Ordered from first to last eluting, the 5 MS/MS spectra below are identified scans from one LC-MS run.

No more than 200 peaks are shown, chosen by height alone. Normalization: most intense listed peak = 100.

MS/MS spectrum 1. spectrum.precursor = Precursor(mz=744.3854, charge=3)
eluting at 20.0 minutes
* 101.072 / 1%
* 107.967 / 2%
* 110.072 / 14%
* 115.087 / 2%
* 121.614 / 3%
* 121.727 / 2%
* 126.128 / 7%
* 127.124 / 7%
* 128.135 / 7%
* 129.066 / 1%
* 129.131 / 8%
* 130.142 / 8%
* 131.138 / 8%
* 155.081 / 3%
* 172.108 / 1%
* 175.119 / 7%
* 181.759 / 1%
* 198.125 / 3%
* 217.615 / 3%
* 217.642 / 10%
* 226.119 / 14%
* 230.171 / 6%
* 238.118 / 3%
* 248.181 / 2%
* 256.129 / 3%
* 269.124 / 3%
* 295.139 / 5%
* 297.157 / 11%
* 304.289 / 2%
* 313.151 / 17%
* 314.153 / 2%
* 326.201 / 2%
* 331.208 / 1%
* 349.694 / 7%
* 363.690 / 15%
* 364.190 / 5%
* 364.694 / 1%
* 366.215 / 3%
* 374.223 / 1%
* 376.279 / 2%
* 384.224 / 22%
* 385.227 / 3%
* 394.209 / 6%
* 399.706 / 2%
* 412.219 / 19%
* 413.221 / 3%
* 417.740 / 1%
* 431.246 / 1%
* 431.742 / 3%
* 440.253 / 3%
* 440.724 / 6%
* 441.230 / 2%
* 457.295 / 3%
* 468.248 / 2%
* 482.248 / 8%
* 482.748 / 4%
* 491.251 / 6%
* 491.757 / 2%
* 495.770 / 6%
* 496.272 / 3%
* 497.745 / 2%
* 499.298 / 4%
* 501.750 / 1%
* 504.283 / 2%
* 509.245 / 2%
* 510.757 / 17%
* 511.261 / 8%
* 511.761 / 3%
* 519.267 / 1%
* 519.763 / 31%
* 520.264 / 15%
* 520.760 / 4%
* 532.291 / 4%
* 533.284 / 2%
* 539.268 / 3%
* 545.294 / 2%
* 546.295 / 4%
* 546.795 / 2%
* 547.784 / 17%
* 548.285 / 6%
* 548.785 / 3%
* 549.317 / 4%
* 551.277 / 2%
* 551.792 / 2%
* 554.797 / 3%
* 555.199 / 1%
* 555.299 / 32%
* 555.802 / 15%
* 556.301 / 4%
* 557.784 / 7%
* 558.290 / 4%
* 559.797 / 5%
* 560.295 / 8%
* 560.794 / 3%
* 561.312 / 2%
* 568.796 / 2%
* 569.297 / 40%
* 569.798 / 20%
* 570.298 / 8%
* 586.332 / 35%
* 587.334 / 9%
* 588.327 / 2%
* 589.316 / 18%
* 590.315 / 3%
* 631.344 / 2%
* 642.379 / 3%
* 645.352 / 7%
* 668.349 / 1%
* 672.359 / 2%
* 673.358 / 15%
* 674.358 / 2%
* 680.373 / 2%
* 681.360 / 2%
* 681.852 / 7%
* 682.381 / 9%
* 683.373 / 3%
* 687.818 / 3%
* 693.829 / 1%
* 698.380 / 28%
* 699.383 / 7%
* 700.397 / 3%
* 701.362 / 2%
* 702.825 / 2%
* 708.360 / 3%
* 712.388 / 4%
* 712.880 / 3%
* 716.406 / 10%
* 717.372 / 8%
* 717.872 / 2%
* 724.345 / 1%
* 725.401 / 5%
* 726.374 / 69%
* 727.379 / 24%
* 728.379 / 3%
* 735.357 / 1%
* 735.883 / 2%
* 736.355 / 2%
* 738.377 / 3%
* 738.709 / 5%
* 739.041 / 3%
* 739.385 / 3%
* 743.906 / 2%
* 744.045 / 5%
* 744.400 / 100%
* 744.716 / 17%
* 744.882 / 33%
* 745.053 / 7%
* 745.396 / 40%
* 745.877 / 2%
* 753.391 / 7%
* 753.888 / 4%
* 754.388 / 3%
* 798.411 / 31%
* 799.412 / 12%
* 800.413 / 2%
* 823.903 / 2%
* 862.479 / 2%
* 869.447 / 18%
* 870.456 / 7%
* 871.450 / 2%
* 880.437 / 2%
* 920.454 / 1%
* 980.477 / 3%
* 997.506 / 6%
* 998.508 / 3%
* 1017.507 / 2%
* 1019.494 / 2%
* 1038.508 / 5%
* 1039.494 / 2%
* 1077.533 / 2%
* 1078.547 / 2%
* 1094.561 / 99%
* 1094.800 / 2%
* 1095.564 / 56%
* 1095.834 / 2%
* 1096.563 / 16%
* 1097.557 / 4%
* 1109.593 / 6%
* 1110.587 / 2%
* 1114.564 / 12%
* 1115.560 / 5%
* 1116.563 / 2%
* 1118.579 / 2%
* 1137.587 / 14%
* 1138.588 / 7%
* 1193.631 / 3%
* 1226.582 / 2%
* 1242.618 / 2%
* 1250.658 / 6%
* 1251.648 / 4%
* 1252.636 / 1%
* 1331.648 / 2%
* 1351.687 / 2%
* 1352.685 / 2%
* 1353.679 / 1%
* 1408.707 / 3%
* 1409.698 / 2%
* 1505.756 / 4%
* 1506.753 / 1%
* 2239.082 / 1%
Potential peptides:
- [TMT6plex]-GSGTGHPGTGVPQAPDSPAGVR	0.99
Calculated monoisotopic mass: 2230.1293 Da
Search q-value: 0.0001
Organism: Rattus norvegicus
Peak assignments:
1094.56  y11
726.37  b6
1095.56  y11 13C
569.30  b11++
586.33  y6
519.76  b10++
798.41  y8
698.38  a6
727.38  b6 13C
569.80  b11++ 13C
412.22  b7++
869.45  y9
589.32  b5
547.78  y11++
510.76  b10-H2O++
313.15  int PGTG
1096.56  y11 13C2
520.26  b10++ 13C
363.69  b6++
110.07  immonium H
226.12  int PQ
1137.59  b11
799.41  y8 13C
297.16  int PQA
587.33  y6 13C
130.14  tag reporter
511.26  b10-H2O++ 13C
482.25  b9-H2O++
129.13  tag reporter
717.37  b14++
560.30  b11-H2O++
131.14  tag reporter
570.30  b11++ 13C2
870.46  y9 13C
175.12  y1
681.85  b13++
1138.59  b11 13C
128.14  tag reporter
127.12  tag reporter
753.39  y16++
699.38  a6 13C
126.13  tag reporter
491.25  b9++
394.21  int PQAP
548.29  y11++ 13C
1250.66  y13
230.17  cleaved tag
1109.59  a11
997.51  y10
440.72  b8++
364.19  b6++ 13C
1038.51  b10
738.71  p-NH3+++
1097.56  y11 13C3
1505.76  y16
532.29  b4
753.89  y16++ 13C
482.75  b9-H2O++ 13C
499.30  y5
256.13  int PGT
560.79  b11-H2O++ 13C
708.36  b6-H2O
539.27  y11-NH3++
728.38  b6 13C2
590.32  b5 13C
548.79  y11++ 13C2
739.04  p-NH3+++ 13C
738.38  p-H2O+++
998.51  y10 13C
1408.71  y15
754.39  y16++ 13C2
511.76  b10-H2O++ 13C2
1193.63  y12
198.13  int PQ-CO
238.12  int PGT-H2O
155.08  int PG
980.48  y10-NH3
1110.59  a11 13C
701.36  y7
1077.53  y11-NH3
1351.69  y14
717.87  b14++ 13C
1352.69  y14 13C
399.71  y8++
441.23  b8++ 13C
800.41  y8 13C2
314.15  int PGTG 13C
880.44  b8
1409.70  y15 13C
1506.75  y16 13C
1353.68  y14 13C2
101.07  immonium Q
374.22  b2
431.25  b3
920.45  y20-H2O++
331.21  y3
364.69  b6++ 13C2
129.07  int AG

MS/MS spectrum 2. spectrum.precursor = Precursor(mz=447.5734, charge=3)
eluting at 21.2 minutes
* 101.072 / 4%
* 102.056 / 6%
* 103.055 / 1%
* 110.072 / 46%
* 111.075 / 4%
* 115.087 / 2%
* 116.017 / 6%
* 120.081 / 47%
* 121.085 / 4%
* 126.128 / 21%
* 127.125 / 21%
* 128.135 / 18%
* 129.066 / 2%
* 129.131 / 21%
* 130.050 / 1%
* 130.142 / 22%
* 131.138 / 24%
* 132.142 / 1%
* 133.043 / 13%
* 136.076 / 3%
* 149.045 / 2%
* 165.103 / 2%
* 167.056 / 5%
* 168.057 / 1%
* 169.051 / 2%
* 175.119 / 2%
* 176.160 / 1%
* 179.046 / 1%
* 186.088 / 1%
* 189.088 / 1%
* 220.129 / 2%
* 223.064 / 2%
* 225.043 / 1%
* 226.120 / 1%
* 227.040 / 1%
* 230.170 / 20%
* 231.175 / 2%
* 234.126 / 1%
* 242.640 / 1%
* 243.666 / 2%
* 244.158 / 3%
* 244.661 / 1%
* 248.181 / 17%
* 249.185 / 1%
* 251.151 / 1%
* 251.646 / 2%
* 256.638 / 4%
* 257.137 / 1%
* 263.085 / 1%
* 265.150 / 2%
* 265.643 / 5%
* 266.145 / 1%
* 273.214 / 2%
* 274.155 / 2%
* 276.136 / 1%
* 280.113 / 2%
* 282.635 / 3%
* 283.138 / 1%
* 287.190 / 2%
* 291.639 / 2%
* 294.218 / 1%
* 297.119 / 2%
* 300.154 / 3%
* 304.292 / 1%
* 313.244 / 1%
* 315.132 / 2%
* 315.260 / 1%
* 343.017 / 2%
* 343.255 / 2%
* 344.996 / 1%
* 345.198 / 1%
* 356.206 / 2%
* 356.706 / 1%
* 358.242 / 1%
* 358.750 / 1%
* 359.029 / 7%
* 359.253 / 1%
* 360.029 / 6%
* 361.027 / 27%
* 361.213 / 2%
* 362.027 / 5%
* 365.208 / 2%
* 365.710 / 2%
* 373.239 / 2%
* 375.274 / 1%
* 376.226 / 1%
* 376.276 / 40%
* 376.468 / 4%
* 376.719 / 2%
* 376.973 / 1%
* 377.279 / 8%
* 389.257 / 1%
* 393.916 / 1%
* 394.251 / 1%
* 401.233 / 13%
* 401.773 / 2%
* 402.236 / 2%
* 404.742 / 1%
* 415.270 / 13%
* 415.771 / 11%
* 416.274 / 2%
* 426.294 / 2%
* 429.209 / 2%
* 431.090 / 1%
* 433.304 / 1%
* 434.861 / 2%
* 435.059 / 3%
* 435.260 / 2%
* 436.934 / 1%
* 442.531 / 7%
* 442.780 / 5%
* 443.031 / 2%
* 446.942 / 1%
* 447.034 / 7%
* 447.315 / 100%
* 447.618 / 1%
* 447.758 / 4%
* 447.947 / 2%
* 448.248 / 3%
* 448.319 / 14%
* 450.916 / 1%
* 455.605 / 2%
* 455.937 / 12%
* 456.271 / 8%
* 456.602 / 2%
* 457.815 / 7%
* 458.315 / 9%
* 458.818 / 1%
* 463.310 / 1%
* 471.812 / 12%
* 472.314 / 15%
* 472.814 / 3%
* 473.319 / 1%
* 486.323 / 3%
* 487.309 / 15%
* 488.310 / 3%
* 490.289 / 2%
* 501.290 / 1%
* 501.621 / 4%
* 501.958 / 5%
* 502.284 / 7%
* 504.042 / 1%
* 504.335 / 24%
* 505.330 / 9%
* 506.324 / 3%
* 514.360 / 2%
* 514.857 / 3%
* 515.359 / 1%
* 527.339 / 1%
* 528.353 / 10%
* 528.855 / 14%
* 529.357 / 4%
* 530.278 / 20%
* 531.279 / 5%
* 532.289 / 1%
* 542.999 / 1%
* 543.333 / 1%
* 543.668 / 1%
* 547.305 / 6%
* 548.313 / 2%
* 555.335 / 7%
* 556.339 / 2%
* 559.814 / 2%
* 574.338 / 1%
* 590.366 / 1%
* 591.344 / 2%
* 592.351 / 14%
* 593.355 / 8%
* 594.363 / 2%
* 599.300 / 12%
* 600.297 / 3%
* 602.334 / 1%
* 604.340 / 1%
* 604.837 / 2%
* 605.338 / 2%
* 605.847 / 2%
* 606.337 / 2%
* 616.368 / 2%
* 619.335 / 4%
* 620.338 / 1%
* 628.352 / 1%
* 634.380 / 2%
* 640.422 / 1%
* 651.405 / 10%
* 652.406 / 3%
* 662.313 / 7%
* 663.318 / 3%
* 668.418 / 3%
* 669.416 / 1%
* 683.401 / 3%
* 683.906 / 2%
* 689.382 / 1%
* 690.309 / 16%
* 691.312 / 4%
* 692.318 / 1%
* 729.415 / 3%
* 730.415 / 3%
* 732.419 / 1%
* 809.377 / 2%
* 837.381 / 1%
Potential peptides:
- [TMT6plex]-GNEC[Carbamidomethyl]FQK[TMT6plex]	0.99
Calculated monoisotopic mass: 1339.6960 Da
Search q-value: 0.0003
Organism: Rattus norvegicus
Peak assignments:
120.08  immonium F
376.28  y1
504.34  y2
131.14  tag reporter
130.14  tag reporter
129.13  tag reporter
127.13  tag reporter
126.13  tag reporter
530.28  b3
230.17  cleaved tag
128.14  tag reporter
690.31  b4
487.31  y2-NH3
401.23  b2
133.04  immonium C(cam)
651.41  y3
502.28  a3
662.31  a4
102.06  immonium E
531.28  b3 13C
691.31  b4 13C
101.07  immonium Q
121.09  immonium F 13C
488.31  y2-NH3 13C
652.41  y3 13C
663.32  a4 13C
244.16  y2-NH3++
486.32  y2-H2O
402.24  b2 13C
809.38  a5
287.19  b1
373.24  a2
634.38  y3-NH3
231.18  cleaved tag 13C
837.38  b5
692.32  b4 13C2
132.14  tag reporter 13C
244.66  y2-NH3++ 13C

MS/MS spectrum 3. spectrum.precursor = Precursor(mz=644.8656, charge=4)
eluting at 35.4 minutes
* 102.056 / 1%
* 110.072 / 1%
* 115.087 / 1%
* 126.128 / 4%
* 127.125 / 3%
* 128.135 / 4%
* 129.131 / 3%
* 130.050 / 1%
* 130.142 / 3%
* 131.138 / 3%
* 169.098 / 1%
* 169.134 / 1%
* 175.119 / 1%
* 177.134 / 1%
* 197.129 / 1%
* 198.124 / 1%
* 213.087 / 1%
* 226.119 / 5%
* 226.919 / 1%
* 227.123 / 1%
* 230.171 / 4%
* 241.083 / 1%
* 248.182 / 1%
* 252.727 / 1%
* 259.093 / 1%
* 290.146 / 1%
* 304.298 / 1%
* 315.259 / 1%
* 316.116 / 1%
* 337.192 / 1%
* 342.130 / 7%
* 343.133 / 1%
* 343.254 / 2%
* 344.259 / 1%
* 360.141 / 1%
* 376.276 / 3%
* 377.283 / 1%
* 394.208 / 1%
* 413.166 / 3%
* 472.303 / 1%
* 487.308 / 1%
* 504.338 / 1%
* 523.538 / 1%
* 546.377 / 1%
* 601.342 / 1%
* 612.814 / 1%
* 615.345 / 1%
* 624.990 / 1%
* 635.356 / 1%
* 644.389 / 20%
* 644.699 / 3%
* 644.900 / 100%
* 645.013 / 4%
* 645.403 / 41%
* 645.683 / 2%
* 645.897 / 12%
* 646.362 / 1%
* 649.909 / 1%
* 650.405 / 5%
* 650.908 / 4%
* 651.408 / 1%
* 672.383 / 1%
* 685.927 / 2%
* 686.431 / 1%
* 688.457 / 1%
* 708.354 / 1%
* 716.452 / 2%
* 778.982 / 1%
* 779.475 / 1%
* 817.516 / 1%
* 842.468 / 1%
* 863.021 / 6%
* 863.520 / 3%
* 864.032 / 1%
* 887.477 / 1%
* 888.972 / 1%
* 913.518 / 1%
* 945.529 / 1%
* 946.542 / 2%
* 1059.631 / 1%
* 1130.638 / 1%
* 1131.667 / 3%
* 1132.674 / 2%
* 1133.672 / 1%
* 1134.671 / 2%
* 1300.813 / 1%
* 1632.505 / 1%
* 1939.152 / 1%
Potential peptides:
- [Acetyl]-SETAPVPQPASVAPEK[TMT6plex]PAATK[TMT6plex]	0.90
Calculated monoisotopic mass: 2575.4263 Da
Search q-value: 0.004
Organism: Rattus norvegicus
Peak assignments:
342.13  b3-H2O
863.02  y13++
650.41  y8++
650.91  y8++ 13C
230.17  cleaved tag
128.14  tag reporter
126.13  tag reporter
863.52  y13++ 13C
130.14  tag reporter
131.14  tag reporter
413.17  b4-H2O
127.13  tag reporter
376.28  y1
129.13  tag reporter
716.45  y5
685.93  y9++
686.43  y9++ 13C
241.08  b2-H2O
360.14  b3
102.06  a1
259.09  b2
651.41  y8++ 13C2
394.21  int PQPA
343.13  b3-H2O 13C
778.98  y11++
377.28  y1 13C

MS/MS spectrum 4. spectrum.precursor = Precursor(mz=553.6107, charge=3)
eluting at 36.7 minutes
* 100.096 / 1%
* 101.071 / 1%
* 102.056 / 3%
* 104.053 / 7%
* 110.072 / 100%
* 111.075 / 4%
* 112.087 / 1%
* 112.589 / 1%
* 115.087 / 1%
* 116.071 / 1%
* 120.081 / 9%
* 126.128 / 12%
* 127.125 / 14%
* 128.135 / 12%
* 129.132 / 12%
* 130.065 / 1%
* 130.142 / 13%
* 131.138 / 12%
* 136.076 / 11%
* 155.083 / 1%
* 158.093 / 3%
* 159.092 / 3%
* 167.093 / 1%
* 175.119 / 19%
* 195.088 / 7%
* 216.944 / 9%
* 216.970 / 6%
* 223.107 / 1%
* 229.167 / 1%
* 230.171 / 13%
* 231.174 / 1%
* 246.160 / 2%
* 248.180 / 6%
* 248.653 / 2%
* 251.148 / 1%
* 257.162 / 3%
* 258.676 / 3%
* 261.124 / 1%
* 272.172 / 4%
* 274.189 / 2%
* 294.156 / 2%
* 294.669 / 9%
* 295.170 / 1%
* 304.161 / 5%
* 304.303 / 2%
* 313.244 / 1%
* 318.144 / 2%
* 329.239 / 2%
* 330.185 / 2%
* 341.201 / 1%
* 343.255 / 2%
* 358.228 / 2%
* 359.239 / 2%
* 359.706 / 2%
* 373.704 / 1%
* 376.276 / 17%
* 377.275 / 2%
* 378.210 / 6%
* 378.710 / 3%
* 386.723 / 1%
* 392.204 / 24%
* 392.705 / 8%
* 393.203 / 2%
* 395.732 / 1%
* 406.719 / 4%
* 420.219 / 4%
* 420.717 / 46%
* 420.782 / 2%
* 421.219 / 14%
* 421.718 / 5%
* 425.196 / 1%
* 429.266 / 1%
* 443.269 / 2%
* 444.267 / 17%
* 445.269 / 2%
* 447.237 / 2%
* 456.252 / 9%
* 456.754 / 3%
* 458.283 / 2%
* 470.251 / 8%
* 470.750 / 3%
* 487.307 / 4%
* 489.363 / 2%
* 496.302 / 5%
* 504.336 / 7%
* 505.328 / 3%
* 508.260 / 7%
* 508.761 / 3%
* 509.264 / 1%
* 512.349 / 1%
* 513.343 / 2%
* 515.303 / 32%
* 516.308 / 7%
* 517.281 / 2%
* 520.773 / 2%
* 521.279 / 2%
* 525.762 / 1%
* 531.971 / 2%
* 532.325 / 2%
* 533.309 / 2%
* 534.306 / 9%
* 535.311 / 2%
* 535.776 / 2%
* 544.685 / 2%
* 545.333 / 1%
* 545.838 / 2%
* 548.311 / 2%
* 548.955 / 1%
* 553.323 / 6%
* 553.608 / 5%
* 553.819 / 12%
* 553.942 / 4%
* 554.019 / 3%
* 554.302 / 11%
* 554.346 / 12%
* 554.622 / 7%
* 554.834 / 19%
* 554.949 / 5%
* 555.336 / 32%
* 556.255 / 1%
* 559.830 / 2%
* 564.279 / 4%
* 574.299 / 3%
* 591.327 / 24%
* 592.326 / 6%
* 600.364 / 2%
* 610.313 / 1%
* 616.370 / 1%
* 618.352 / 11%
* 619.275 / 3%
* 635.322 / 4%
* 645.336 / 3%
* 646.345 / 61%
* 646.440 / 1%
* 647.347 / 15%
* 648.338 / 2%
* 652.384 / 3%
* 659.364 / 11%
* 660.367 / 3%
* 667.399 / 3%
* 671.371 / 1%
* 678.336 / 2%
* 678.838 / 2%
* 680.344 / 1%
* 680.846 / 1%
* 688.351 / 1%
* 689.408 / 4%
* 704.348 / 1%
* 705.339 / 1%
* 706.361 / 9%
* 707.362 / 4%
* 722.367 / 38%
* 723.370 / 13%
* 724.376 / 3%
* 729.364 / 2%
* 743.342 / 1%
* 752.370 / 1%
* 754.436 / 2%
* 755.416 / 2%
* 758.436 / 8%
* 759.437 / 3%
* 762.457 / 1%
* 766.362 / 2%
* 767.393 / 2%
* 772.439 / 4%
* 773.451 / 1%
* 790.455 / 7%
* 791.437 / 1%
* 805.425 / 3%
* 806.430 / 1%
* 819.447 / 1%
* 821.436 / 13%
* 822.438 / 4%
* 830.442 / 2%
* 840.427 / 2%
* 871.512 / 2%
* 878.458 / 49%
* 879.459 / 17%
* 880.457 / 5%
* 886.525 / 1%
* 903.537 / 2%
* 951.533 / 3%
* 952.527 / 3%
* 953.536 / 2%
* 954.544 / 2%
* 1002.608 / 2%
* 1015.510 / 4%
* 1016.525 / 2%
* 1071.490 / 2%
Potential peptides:
- [TMT6plex]-RSDSAFFWEER	0.90
Calculated monoisotopic mass: 1657.8052 Da
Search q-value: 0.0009
Peak assignments:
175.12  y1
127.13  tag reporter
130.14  tag reporter
230.17  cleaved tag
128.14  tag reporter
126.13  tag reporter
131.14  tag reporter
129.13  tag reporter
120.08  immonium F
294.67  b3++
553.61  p+++
304.16  y2
553.94  p+++ 13C
159.09  immonium W
158.09  y1-NH3
102.06  immonium E
1071.49  y8
447.24  b6++
520.77  b7++
678.34  b9++
521.28  b7++ 13C
678.84  b9++ 13C
112.09  immonium R-NH3
231.17  cleaved tag 13C
373.70  b5++
295.17  b3++ 13C
Probable second peptide in the scan: [TMT6plex]-VDAMHGVMGPYVR, charge 3, m/z 554.29; its peaks: y2 274.19, b2 444.27, b3 515.30, y4 534.31, y5 591.33, b4 646.35, y6 722.37, y7 821.44, b6 840.43, y8 878.46, y9 1015.51

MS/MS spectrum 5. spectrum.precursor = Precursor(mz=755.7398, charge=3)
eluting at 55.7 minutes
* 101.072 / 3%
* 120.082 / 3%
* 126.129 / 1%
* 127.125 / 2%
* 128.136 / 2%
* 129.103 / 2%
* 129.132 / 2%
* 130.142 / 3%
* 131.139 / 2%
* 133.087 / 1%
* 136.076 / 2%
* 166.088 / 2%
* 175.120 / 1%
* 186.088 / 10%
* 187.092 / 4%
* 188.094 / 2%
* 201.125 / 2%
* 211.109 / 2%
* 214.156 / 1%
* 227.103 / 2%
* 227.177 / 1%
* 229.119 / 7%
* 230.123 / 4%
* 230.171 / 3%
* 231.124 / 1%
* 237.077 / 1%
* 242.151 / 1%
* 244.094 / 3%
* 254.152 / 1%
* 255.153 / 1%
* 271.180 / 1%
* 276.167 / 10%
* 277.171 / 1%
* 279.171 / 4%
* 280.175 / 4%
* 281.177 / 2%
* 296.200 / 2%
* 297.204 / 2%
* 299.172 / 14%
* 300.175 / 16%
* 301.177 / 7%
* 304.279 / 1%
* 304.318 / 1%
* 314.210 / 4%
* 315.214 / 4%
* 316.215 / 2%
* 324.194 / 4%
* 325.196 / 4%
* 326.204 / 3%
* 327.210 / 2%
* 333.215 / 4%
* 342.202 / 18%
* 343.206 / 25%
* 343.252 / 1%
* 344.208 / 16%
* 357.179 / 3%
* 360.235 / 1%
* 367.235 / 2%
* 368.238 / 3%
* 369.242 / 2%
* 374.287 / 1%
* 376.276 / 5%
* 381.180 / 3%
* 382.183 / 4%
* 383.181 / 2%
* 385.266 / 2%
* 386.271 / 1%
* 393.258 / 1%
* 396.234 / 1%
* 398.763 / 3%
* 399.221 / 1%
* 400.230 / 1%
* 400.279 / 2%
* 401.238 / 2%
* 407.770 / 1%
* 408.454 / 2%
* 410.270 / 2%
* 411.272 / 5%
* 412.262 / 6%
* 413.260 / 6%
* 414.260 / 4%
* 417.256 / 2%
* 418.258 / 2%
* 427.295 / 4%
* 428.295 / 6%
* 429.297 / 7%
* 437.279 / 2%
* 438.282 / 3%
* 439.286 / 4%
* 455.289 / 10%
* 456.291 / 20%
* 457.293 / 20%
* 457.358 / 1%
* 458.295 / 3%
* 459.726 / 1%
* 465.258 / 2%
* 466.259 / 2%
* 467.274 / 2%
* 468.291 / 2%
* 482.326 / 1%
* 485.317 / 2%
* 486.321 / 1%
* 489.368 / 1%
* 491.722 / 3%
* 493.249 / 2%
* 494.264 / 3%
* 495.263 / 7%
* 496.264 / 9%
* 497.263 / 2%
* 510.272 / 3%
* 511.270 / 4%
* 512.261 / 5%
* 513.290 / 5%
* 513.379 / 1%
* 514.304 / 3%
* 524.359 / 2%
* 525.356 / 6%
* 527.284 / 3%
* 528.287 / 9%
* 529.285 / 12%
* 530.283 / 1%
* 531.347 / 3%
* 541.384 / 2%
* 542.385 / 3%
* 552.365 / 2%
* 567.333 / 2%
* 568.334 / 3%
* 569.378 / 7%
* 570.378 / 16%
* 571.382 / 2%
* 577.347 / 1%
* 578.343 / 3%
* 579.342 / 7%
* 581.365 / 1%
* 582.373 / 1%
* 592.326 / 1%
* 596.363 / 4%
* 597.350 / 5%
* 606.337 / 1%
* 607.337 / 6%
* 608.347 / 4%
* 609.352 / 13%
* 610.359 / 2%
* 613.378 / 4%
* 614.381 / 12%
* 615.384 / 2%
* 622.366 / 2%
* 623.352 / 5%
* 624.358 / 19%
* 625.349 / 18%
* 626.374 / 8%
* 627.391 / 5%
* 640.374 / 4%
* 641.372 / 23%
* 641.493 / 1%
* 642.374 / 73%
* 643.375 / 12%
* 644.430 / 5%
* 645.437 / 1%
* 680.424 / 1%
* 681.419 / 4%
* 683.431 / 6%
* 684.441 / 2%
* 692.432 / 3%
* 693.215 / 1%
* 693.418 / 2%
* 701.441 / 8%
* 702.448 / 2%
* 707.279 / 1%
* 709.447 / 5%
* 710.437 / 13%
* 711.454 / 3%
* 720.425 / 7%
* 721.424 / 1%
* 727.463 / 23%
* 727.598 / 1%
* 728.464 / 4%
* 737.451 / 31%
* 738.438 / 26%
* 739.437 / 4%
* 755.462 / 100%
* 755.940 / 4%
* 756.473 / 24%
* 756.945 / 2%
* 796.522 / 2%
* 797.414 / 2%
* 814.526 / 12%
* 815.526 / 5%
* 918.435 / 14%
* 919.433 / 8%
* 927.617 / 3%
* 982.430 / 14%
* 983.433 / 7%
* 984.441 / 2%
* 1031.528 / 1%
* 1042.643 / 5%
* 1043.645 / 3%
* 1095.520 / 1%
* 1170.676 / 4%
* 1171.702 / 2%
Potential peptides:
- [TMT6plex]-AVITSLLDQIPEM[Oxidation]FADTR	0.90
Calculated monoisotopic mass: 2264.1925 Da
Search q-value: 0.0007
Organism: Rattus norvegicus
Peak assignments:
982.43  y8
918.44  y8-CH4SO
814.53  b6
276.17  y2
701.44  b5
919.43  y8-CH4SO 13C
983.43  y8 13C
683.43  b5-H2O
815.53  b6 13C
1042.64  b8
1170.68  b9
1043.65  b8 13C
120.08  immonium F
491.72  y8++
927.62  b7
230.17  cleaved tag
101.07  immonium Q
130.14  tag reporter
796.52  b6-H2O
129.13  tag reporter
984.44  y8 13C2
128.14  tag reporter
127.13  tag reporter
702.45  b5 13C
400.28  b2
131.14  tag reporter
126.13  tag reporter
175.12  y1
1095.52  y9
277.17  y2 13C

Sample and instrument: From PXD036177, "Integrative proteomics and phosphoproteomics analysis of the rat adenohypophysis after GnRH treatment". Sample organism: Rattus norvegicus. enzyme=trypsin. MS/MS on Q Exactive HF, fragmentation by HCD.